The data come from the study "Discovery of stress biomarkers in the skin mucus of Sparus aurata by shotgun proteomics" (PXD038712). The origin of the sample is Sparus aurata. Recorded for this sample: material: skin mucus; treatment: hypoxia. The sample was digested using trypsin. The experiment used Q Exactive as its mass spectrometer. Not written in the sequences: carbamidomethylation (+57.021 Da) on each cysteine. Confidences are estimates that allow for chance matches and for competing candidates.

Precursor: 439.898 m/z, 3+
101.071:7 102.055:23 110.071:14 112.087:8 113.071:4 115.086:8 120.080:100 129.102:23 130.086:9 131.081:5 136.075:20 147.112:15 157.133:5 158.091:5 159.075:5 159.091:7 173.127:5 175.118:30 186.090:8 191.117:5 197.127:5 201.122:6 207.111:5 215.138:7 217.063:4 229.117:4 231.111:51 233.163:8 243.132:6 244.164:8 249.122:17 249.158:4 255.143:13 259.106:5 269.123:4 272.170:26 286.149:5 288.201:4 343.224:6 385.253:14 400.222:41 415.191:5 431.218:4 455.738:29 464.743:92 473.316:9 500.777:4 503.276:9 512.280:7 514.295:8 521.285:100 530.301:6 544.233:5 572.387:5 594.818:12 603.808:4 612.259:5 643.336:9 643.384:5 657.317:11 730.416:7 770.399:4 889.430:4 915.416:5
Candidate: EFLEREELPR
Probability: 99%
Mods: none
Elemental formula: C58H92N16O19
Theoretical neutral mass: 1316.6725 Da
Protein: Sorting nexin-1 (SNX1, A0A671VPE9)
Location: 552-561
Marked peaks: 175.12 (y1 +R) | 272.17 (y2 +P) | 385.25 (y3 +L) | 514.30 (y4 +E) | 643.34 (y5 +E) | 400.22 (y6++ +R) | 464.74 (y7++ +E) | 521.29 (y8++ +L) | 594.82 (y9++ +F) | 158.09 (y1-NH3) | 255.14 (y2-NH3) | 455.74 (y7-H2O++) | 512.28 (y8-H2O++) | 259.11 (b2-H2O) | 915.42 (b7-H2O) | 102.06 (a1) | 249.12 (a2) | 215.14 (internal-LE-CO) | 243.13 (internal-LE) | 286.15 (internal-ER) | 415.19 (internal-ERE) | 544.23 (internal-EREE) | 112.09 (R-NH3 immonium) | 120.08 (F immonium)